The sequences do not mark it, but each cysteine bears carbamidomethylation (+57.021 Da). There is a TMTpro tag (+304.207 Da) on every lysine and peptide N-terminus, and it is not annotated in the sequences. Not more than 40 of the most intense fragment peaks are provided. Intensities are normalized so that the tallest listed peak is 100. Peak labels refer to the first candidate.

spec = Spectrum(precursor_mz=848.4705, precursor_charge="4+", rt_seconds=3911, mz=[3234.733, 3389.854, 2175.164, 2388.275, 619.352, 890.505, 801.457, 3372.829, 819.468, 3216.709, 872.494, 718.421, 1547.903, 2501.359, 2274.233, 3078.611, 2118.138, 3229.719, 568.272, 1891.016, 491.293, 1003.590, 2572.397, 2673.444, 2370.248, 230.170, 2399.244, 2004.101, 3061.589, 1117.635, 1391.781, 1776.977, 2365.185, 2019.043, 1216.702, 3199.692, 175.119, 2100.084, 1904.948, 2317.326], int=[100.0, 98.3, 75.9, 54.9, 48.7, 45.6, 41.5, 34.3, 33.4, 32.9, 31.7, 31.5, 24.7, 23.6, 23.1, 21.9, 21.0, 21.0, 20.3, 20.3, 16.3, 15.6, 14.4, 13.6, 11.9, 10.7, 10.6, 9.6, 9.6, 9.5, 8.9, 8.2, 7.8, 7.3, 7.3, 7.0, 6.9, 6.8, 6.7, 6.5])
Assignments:
y1	175.119
y4	568.272
y7	1547.903
y9	1776.977
y10	1891.016
y11	2004.101
y12	2118.138
y13	2175.164
y14	2274.233
y15	2388.275
y16	2501.359
y17	2572.397
y18	2673.444
b1	491.293
b2	619.352
b3	718.421
b4	819.468
b5	890.505
b6	1003.590
b7	1117.635
b8	1216.702
y15-H2O	2370.248
b4-H2O	801.457
b5-H2O	872.494
b20-NH3	3199.692
Candidate: WQVTAINVGNINNDKKDETYR (prob. 99%)
Molecular formula: C131[13C]21H243N35[15N]6O45 | Monoisotopic mass: 3389.8513 Da | Intensity explained: 62% | Backbone bonds with an ion: 15 of 20 | Order not shown by the fragments: N13-D14, K15-D17, E18-Y20

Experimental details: Source species: Rattus norvegicus. Sample details: material: hippocampus; time: young adult (8 weeks old at start); tmt mix: ethanol gavage and water gavage rats; fraction: 13. Enzyme: trypsin. The instrument in this experiment was Q Exactive HF.